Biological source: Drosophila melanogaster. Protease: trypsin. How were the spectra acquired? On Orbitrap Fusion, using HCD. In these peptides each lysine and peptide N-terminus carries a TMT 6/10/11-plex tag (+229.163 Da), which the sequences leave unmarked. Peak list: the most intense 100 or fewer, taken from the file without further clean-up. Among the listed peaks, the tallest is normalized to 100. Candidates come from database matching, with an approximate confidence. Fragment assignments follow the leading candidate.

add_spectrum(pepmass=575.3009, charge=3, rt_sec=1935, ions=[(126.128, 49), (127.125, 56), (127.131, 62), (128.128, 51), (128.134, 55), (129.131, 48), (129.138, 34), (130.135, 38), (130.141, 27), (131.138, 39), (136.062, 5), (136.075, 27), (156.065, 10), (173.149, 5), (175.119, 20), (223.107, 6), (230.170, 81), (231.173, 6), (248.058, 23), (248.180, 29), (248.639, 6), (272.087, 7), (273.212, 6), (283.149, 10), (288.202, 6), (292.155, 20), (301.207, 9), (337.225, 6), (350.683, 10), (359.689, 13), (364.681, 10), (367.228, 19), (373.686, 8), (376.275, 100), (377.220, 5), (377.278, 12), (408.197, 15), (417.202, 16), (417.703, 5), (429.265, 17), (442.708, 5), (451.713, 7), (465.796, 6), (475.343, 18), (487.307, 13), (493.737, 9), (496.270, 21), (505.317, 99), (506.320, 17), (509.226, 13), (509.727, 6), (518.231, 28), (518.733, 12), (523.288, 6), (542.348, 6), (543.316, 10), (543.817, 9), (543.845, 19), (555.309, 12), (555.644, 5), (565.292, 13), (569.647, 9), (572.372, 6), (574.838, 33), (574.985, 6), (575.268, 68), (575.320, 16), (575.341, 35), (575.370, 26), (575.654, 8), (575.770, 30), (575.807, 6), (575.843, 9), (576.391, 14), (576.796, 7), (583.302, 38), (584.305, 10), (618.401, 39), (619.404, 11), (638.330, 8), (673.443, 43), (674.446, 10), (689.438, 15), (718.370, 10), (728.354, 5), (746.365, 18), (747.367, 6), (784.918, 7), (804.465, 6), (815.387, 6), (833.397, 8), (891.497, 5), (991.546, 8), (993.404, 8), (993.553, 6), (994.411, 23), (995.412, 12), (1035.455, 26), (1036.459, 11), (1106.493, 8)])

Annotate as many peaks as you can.
376.275 [y1]; 505.317 [y2]; 618.401 [y3]; 689.438 [y4]; 804.465 [y5]; 891.497 [y6]; 367.228 [b1]; 496.270 [b2]; 248.639 [b2^2+]; 583.302 [b3]; 292.155 [b3^2+]; 746.365 [b4]; 373.686 [b4^2+]; 833.397 [b5]; 417.202 [b5^2+]; 1035.455 [b7]; 518.231 [b7^2+]; 1106.493 [b8]; 487.307 [y2-18]; 565.292 [b3-18]; 283.149 [b3-18^2+]; 728.354 [b4-18]; 364.681 [b4-18^2+]; 815.387 [b5-18]; 408.197 [b5-18^2+]; 451.713 [b6-18^2+]; 509.226 [b7-18^2+]; 555.309 [a3]; 718.370 [a4]; 136.075 [Y immonium]; 230.170 [tag ion]; 126.128 [reporter ion]; 127.125 [reporter ion]; 127.131 [reporter ion]; 128.128 [reporter ion]; 128.134 [reporter ion]; 129.131 [reporter ion]; 129.138 [reporter ion]; 130.135 [reporter ion]; 130.141 [reporter ion]; 131.138 [reporter ion]; 231.173 [tag ion M+1]; 377.278 [y1 M+1]; 417.703 [b5^2+ M+1]; 506.320 [y2 M+1]; 509.727 [b7-18^2+ M+1]; 518.733 [b7^2+ M+1]; 584.305 [b3 M+1]; 619.404 [y3 M+1]; 747.367 [b4 M+1]; 1036.459 [b7 M+1]

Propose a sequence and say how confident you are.
HESYSSDALEK
Certainty: almost certain, 99%
Other possibilities: none in contention

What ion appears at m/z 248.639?
Ion: b2^2+. m/z: 248.639. Corresponds to the first 2 residues (HE), charge 2+.

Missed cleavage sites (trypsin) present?
No missed cleavages.